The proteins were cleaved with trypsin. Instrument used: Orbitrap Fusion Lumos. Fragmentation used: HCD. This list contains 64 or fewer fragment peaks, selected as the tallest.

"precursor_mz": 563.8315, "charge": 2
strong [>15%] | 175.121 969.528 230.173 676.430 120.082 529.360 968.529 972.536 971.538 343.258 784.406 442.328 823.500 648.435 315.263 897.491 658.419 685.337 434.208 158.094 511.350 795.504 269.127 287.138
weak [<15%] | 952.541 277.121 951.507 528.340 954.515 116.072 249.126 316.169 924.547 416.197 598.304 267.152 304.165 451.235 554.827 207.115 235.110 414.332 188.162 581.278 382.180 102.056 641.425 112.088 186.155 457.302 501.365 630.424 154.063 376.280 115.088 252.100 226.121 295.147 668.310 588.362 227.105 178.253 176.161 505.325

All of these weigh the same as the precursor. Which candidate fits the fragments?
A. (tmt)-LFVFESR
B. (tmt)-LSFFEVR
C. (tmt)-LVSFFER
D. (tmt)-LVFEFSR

Chosen: C ((tmt)-LVSFFER).

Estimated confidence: firm, 99%
Explained peaks: 175.121 = y1, 304.165 = y2, 451.235 = y3, 598.304 = y4, 685.337 = y5, 784.406 = y6, 343.258 = b1, 442.328 = b2, 529.360 = b3, 676.430 = b4, 823.500 = b5, 952.541 = b6, 158.094 = y1-NH3, 287.138 = y2-NH3, 434.208 = y3-NH3, 581.278 = y4-NH3, 668.310 = y5-NH3, 511.350 = b3-H2O, 658.419 = b4-H2O, 315.263 = a1, 414.332 = a2, 501.365 = a3, 648.435 = a4, 795.504 = a5, 924.547 = a6, 554.827 = precursor-H2O 2+, 207.115 = internal SF-CO, 235.110 = internal SF, 249.126 = internal FE-CO, 267.152 = internal FF-CO, 277.121 = internal FE, 295.147 = internal FF, 382.180 = internal SFF, 102.056 = imm E, 112.088 = imm R-NH3, 120.082 = imm F, 230.173 = tag ion